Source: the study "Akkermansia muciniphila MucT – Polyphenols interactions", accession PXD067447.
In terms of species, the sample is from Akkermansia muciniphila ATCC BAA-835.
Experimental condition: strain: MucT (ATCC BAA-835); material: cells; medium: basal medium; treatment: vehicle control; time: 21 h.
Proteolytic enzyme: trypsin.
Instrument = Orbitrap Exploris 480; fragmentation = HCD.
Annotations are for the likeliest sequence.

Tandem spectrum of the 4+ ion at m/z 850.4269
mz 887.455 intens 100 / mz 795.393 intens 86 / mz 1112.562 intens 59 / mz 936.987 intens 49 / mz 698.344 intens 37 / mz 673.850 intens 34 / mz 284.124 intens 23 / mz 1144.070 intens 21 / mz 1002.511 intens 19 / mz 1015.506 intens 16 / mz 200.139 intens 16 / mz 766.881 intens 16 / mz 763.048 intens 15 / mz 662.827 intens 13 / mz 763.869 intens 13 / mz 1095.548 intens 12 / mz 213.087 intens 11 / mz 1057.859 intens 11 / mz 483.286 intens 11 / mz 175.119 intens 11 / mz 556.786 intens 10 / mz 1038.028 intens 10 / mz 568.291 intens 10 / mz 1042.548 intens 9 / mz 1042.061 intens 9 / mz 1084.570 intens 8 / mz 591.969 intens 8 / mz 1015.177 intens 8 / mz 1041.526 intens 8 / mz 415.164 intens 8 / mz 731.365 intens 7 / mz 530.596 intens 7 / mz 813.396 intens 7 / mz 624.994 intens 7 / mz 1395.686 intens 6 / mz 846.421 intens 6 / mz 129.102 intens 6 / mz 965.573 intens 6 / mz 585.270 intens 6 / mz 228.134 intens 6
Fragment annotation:
175.119: y(1)
200.139: a(2)
213.087: internal PD
228.134: b(2)
284.124: internal APD
415.164: internal PDAM
483.286: y(8)²⁺
530.596: y(14)³⁺
556.786: b(11)²⁺
568.291: y(15)³⁺
585.270: internal PDAMVA
591.969: y(16)³⁺
624.994: y(17)³⁺
662.827: b(13)²⁺
673.850: y(11)²⁺
698.344: b(14)²⁺
731.365: y(12)²⁺
763.048: y(21)³⁺
763.869: b(15)²⁺
766.881: y(13)²⁺
795.393: y(14)²⁺
813.396: b(16)²⁺
887.455: y(16)²⁺
936.987: y(17)²⁺
965.573: y(8)
1002.511: y(18)²⁺
1015.177: y(29)³⁺
1015.506: y(29)³⁺ isotope
1038.028: y(19)²⁺
1041.526: b(10)
1057.859: y(30)³⁺
1084.570: a(11)
1112.562: b(11)
1144.070: y(21)²⁺
1395.686: b(14)
What it could be:
1. NLQGIRNMGGAPDAMVAIGADHEDIAIREAHR	99%
Mods: none; Elemental formula: C141H232N48O46S2; Mass error: +1.6 ppm; Explained intensity: 94%; Bonds covered: 15 of 31; Protein match: Small ribosomal subunit protein uS2 (rpsB, B2UPX6); Observed mass: 3397.678 Da; Residues the ladder does not order: N1-L2, G4-G10, P12-D13, H22-D24, I25-H31